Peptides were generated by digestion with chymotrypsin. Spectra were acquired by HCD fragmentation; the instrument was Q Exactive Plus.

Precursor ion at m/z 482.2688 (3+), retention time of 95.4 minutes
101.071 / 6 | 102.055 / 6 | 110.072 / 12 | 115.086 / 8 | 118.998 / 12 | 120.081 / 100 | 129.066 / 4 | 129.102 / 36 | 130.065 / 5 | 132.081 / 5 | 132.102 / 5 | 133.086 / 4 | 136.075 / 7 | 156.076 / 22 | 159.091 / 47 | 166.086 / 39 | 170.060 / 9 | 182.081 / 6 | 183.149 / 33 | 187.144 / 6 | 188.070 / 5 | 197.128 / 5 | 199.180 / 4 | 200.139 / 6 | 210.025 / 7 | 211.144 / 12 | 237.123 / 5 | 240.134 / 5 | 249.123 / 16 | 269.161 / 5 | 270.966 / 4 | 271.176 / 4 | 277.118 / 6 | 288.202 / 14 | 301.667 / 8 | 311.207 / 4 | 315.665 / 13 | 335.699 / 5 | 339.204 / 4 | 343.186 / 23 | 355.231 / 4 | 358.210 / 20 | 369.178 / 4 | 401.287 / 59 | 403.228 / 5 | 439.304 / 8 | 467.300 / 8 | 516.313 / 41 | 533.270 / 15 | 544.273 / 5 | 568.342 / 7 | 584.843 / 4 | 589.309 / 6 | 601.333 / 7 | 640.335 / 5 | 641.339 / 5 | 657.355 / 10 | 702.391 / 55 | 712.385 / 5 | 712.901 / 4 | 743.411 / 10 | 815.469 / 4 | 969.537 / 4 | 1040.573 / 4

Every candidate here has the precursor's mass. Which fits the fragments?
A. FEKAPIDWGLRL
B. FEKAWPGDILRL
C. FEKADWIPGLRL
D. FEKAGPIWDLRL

D: FEKAGPIWDLRL. The b and y ion matches total 8 for A, 8 for B, 8 for C and 12 for D.

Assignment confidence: very high
Peak annotations: [(101.071, "internal-AG-CO"), (102.055, "imm E"), (120.081, "imm F"), (129.066, "internal-AG"), (132.102, "y(1)"), (159.091, "imm W"), (183.149, "internal-PI-CO"), (200.139, "internal-KA"), (211.144, "internal-PI"), (249.123, "a(2)"), (271.176, "y(2)-NH3"), (277.118, "b(2)"), (288.202, "y(2)"), (315.665, "b(6)^2"), (339.204, "internal-AGPI"), (343.186, "y(5)-NH3^2"), (401.287, "y(3)"), (516.313, "y(4)"), (533.270, "b(5)"), (584.843, "y(10)^2"), (657.355, "b(11)^2"), (702.391, "y(5)"), (743.411, "b(7)"), (815.469, "y(6)")]